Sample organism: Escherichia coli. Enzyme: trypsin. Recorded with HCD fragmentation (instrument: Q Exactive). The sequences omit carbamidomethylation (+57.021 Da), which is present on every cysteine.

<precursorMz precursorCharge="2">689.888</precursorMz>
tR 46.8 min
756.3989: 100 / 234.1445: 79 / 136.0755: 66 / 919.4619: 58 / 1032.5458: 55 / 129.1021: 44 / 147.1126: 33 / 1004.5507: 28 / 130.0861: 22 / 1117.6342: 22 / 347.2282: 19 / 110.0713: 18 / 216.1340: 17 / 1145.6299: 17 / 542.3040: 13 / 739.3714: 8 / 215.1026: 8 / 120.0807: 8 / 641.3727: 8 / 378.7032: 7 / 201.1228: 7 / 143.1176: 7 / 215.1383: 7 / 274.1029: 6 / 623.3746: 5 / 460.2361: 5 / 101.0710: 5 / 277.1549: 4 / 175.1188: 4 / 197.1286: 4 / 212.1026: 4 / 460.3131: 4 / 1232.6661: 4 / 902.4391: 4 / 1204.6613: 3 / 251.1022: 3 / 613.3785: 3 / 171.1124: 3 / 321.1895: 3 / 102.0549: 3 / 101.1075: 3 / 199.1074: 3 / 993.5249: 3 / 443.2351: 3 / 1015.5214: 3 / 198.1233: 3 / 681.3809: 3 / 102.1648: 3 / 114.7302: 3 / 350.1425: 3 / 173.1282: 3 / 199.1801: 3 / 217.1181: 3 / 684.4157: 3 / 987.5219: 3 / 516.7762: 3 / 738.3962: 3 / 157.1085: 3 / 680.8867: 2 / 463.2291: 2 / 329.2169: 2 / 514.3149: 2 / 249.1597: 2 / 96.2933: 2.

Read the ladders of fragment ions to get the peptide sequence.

Precursor: m/z 689.888; charge: 2+; neutral mass: 1377.761 Da.

From the C-terminus, the y series, with water plus one proton (19.018) as its origin:
y1 147.1126: +128.0948 = K
y2 234.1445: +87.0319 = S
y3 347.2282: +113.0837 = L/I
y4 460.3131: +113.0849 = L/I
y5 623.3746: +163.0615 = Y
y6 738.3962: +115.0216 = D
Delta mass, final y ion to intact peptide (MH+): 640.37 = a gap of unknown composition

b series, read from the N-terminus, beginning at a proton (1.007):
b(n) 443.2351: +442.2278 = a gap of unknown composition
b(n) 542.3040: +99.0689 = V
b(n) 641.3727: +99.0687 = V
b(n) 756.3989: +115.0262 = D
b(n) 919.4619: +163.0630 = Y
b(n) 1032.5458: +113.0839 = L/I
b(n) 1145.6299: +113.0841 = L/I
b(n) 1232.6661: +87.0362 = S
What is left from the last b ion to MH+ less water: 128.09 = K

Partial sequence: [442.2278]VVDYLLSK. L is written for L/I.

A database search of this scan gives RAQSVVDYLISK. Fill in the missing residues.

- RAQS: calculated 442.229, observed 442.2278
The whole peptide comes to 1377.762 Da, against 1377.761 measured.

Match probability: 0.99
Annotated peaks: y1 147.1126; y2 234.1445; y3 347.2282; y4 460.3131; y5 623.3746; y6 738.3962; b4 443.2351; b5 542.3040; b6 641.3727; b6++ 321.1895; b7 756.3989; b7++ 378.7032; b8 919.4619; b8++ 460.2361; b9 1032.5458; b9++ 516.7762; b10 1145.6299; b11 1232.6661; y1-H2O 129.1021; y1-NH3 130.0861; y2-H2O 216.1340; y2-NH3 217.1181; y3-H2O 329.2169; y11-H2O 1204.6613; b7-NH3 739.3714; b8-NH3 902.4391; b9-NH3 1015.5214; a6 613.3785; a9 1004.5507; a10 1117.6342; precursor-H2O++ 680.8867; internal IS-CO 173.1282; internal IS 201.1228; internal VD 215.1026; internal YL-CO 249.1597; internal YL 277.1549; imm Q 101.0710; imm K 101.1075; imm Y 136.0755